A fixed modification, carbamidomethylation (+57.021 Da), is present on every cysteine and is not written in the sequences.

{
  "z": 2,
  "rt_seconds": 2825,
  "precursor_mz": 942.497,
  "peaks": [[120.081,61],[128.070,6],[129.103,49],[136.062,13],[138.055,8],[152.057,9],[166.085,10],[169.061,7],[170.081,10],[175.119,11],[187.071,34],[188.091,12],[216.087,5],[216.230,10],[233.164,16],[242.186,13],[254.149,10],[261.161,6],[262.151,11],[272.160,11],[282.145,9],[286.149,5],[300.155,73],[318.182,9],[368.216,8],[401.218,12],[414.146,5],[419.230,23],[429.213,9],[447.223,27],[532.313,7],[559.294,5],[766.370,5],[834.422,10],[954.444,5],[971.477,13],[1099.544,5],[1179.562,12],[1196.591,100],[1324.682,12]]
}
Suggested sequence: EGLFIKPQHFQQQQR
Reliability: very high
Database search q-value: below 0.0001
From protein: Type VI secretion system baseplate subunit TssK (PMI0742, B4ET54)
Protein positions: 11-25
Observed mass: 1882.979 Da
Residues the ladder does not order: E1-G2, F10-Q11
Identified fragments: y1 at 175.119 | y4 at 559.294 | y6 at 834.422 | y7 at 971.477 | y8 at 1099.544 | y9 at 1196.591 | y10 at 1324.682 | b2 at 187.071 | b3 at 300.155 | b4 at 447.223 | y2-NH3 at 286.149 | y9-NH3 at 1179.562 | b2-H2O at 169.061 | b3-H2O at 282.145 | b4-H2O at 429.213 | a3 at 272.160 | a4 at 419.230 | int LF-CO at 233.164 | int IK at 242.186 | int LF at 261.161 | int GLF at 318.182 | imm(F) at 120.081

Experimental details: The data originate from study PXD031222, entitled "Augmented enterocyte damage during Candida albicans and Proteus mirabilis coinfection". The study's record names Candida albicans and Proteus mirabilis HI4320. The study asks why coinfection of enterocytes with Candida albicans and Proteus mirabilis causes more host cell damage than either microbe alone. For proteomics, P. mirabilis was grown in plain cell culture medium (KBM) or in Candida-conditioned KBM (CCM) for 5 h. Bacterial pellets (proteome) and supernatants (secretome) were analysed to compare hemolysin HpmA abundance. Recorded for this sample: strain: HI4320; medium: KBM cell culture medium; treatment: none (unconditioned medium); time: 5 h. Cleaved with trypsin. Spectra from Q Exactive HF.